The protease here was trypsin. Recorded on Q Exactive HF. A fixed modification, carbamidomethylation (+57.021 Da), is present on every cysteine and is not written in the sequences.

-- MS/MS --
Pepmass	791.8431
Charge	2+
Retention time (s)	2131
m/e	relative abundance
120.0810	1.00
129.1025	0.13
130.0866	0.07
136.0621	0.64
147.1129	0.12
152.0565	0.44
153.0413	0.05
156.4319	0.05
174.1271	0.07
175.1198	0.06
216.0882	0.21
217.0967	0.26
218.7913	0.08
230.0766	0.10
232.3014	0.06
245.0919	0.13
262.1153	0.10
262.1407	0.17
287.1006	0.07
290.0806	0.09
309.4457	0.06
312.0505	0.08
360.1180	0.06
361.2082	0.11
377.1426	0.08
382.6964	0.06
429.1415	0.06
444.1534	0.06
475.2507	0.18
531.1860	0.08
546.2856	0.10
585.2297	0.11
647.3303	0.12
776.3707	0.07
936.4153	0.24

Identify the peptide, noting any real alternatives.
1. FNDNGVCETANVDK (prob. 0.99)

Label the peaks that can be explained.
* 120.0810 = imm. F
* 129.1025 = y1-H2O
* 130.0866 = y1-NH3
* 147.1129 = y1
* 230.0766 = internal ND
* 245.0919 = b2-NH3
* 262.1153 = b2
* 262.1407 = y2
* 290.0806 = internal CE
* 360.1180 = b3-NH3
* 361.2082 = y3
* 377.1426 = b3
* 475.2507 = y4
* 531.1860 = b5-NH3
* 546.2856 = y5
* 647.3303 = y6
* 776.3707 = y7
* 936.4153 = y8